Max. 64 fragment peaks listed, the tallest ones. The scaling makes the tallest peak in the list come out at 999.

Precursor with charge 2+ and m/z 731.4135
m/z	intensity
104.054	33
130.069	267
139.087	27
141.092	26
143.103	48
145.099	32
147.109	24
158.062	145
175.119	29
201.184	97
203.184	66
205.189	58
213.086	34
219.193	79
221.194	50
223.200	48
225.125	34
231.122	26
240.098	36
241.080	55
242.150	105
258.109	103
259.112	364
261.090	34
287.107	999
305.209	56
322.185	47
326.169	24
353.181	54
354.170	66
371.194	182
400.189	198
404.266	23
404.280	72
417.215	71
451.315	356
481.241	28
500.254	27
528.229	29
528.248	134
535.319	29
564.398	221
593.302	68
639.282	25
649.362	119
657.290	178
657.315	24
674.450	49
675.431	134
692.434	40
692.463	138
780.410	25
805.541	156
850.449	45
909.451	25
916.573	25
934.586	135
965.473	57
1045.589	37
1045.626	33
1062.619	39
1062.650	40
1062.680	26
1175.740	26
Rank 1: (+42.01)-M(+15.99)PLQQQAK(+304.21)R
Match probability: 0.45
Peak labels:
104.054	33	imm(M)
130.069	267	?
139.087	27	?
141.092	26	?
143.103	48	?
145.099	32	?
147.109	24	?
158.062	145	?
175.119	29	y1
201.184	97	?
203.184	66	?
205.189	58	?
213.086	34	?
219.193	79	?
221.194	50	?
223.200	48	?
225.125	34	?
231.122	26	?
240.098	36	?
241.080	55	?
242.150	105	?
258.109	103	?
259.112	364	a2
261.090	34	?
287.107	999	b2
305.209	56	?
322.185	47	?
326.169	24	?
353.181	54	?
354.170	66	?
371.194	182	?
400.189	198	b3
404.266	23	?
404.280	72	?
417.215	71	?
451.315	356	?
481.241	28	?
500.254	27	a4
528.229	29	?
528.248	134	b4
535.319	29	?
564.398	221	?
593.302	68	?
639.282	25	b5-NH3
649.362	119	?
657.290	178	?
657.315	24	?
674.450	49	?
675.431	134	?
692.434	40	?
692.463	138	?
780.410	25	?
805.541	156	?
850.449	45	?
909.451	25	?
916.573	25	?
934.586	135	y5
965.473	57	?
1045.589	37	y6-NH3
1045.626	33	?
1062.619	39	y6
1062.650	40	?
1062.680	26	?
1175.740	26	?

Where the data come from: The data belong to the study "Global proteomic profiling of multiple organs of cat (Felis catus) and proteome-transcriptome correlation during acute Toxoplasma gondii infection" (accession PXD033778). In terms of species, the sample is from Felis catus. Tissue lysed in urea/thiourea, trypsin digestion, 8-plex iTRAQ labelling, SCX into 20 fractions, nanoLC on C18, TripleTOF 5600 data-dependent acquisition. Experimental condition: time: 7 days post-infection. Protease for the digest: trypsin. Tandem mass spectra were obtained on TripleTOF 5600.